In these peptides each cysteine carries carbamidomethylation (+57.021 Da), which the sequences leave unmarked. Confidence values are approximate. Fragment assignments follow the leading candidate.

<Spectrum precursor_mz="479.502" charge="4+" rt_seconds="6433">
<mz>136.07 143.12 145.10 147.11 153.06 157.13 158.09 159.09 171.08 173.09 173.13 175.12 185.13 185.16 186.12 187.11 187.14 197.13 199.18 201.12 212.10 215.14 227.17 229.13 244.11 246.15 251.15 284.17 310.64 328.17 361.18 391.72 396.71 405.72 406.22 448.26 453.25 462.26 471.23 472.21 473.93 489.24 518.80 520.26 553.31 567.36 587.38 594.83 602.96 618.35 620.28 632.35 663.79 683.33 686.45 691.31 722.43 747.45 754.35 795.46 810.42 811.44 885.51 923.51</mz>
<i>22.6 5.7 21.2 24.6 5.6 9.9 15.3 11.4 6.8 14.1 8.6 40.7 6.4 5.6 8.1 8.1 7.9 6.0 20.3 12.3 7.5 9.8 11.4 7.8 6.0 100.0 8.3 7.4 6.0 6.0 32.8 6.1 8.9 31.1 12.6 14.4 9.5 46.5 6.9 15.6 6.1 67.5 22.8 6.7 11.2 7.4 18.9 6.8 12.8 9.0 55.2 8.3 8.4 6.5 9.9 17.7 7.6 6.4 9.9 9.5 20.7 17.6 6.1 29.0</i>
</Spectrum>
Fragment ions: 145.10 (int TA-CO), 157.13 (int AL-CO), 158.09 (y1-NH3), 173.09 (int TA), 173.13 (int LS-CO), 175.12 (y1), 185.13 (int AL), 199.18 (int LL-CO), 201.12 (int LS), 227.17 (int LL), 229.13 (y2-NH3), 246.15 (y2), 310.64 (y5++), 361.18 (y3), 396.71 (b7-H2O++), 405.72 (b7++), 453.25 (b8-H2O++), 462.26 (b8++), 471.23 (y4-H2O), 472.21 (y4-NH3), 489.24 (y4), 518.80 (b9++), 553.31 (b10-H2O++), 620.28 (y5), 691.31 (y6), 810.42 (b7), 923.51 (b8)
Likeliest peptide: KLMHQTALLSTAMQDAR, probability 0.99
Calculated mass: 1913.9815 Da
Explained intensity: 65%
Bond coverage: 9 of 16
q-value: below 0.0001
Residues whose order the peaks leave open: K1-A7, S10-T11

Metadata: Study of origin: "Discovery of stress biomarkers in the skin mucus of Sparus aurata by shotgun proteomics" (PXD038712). This one is from Sparus aurata. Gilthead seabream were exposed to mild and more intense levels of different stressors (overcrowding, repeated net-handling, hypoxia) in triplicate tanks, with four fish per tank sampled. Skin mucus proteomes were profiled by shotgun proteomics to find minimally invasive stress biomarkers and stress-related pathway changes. Sample details: material: skin mucus; treatment: hypoxia. Proteins were digested with trypsin. Analysis was carried out on Q Exactive.